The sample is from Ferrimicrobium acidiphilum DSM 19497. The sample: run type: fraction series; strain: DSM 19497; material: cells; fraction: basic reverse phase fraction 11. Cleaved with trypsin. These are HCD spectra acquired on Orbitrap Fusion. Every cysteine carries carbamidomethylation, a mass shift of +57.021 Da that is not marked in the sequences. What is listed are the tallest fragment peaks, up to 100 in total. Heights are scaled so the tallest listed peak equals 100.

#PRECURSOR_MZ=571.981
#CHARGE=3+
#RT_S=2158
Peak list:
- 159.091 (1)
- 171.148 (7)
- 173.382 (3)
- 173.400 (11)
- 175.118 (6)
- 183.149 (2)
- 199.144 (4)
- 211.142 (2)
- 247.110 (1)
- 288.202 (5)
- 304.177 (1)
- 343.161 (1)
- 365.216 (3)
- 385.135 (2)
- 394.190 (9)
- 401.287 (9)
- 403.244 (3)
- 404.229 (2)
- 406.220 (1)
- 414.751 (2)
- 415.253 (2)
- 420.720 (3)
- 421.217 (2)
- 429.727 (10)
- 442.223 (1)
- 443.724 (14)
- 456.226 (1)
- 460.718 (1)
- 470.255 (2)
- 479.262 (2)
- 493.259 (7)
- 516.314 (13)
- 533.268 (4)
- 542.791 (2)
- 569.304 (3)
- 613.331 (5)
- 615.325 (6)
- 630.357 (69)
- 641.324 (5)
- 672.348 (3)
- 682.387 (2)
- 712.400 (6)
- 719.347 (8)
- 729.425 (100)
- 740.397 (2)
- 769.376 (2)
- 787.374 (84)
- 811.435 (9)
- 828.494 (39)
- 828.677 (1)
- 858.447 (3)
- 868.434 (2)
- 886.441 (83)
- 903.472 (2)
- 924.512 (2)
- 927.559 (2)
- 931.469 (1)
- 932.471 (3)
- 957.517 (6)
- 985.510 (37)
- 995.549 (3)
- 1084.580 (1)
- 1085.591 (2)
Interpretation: FRVPDGDVVVNDLIR (0.99)
Monoisotopic mass: 1712.9210 Da
Intensity explained: 85%
Protein: Glutamate--tRNA ligase (gltX, A0A0D8FW12)
Organism: Ferrimicrobium acidiphilum
Stretches of unproven order: F1-R2, P4-D5
Annotated peaks: 171.148: VV-CO internal, 175.118: y1, 199.144: VV internal, 288.202: y2, 304.177: b2, 343.161: NDL internal, 365.216: y6++, 385.135: PDGD internal, 394.190: b7++, 401.287: y3, 403.244: b3, 414.751: y7++, 443.724: b8++, 493.259: b9++, 516.314: y4, 542.791: b10++, 613.331: y5-NH3, 615.325: b5, 630.357: y5, 672.348: b6, 712.400: y6-NH3, 729.425: y6, 787.374: b7, 828.494: y7, 858.447: a8, 868.434: b8-H2O, 886.441: b8, 927.559: y8, 957.517: a9, 985.510: b9, 1084.580: b10